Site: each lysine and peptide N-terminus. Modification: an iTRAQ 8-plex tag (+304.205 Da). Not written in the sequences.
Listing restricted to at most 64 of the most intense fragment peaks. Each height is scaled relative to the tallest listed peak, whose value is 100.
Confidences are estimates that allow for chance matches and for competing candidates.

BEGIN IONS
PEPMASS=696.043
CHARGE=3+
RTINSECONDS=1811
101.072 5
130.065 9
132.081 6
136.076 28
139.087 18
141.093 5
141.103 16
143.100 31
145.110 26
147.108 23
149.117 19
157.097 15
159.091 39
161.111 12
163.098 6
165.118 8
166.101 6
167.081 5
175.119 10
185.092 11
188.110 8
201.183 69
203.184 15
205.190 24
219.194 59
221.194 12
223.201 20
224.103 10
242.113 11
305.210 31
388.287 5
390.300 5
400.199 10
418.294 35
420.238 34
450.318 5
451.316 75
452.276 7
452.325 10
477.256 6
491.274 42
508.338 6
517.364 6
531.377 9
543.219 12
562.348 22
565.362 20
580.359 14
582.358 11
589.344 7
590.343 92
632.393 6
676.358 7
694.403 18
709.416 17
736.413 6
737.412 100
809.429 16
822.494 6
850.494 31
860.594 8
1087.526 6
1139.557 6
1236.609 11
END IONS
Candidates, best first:
1. DAVFIPSGWDNEK (0.99)
Modified residues: only the fixed ones; Chemical formula: C81[13C]14H144N22[15N]2O28; Theoretical neutral mass: 2085.0992 Da; Matched intensity: 50%; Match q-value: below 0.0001; Precursor neutral mass: 2085.107 Da
Peak annotations: {"int(PS-28)": 157.097, "W immonium": 159.091, "int(PS-18)": 167.081, "int(PS)": 185.092, "int(PSG-18)": 224.103, "int(PSG)": 242.113, "tag ion": 305.210, "b1": 420.238, "y1": 451.316, "b2": 491.274, "int(PSGWD)": 543.219, "a3": 562.348, "y2": 580.359, "b3": 590.343, "y3": 694.403, "a4": 709.416, "b4": 737.412, "y4": 809.429, "a5": 822.494, "b5": 850.494, "y7": 1139.557, "y8": 1236.609}

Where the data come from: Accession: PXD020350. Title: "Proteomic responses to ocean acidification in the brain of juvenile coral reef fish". Sample species: Acanthochromis polyacanthus. The study examines how elevated CO2 (short-term, long-term developmental and inter-generational exposure) affects the brain proteome of 5-week-old juvenile spiny damselfish whose parents were either behaviourally sensitive or tolerant to elevated CO2. Pools of three brains per treatment and parental phenotype were labelled with iTRAQ 8-plex, giving two experiments (two family lines) each mixing four CO2 treatments for two parental phenotypes. Recorded for this sample: material: whole brain; time: juvenile, 5 weeks old; extract: protein, tryptic peptides, SCX fractionated; mixed channels: control and elevated CO2 (short-term, long-term, inter-generational) for sensitive and tolerant parental phenotypes. The proteins had been digested by trypsin. Measured on Q Exactive HF.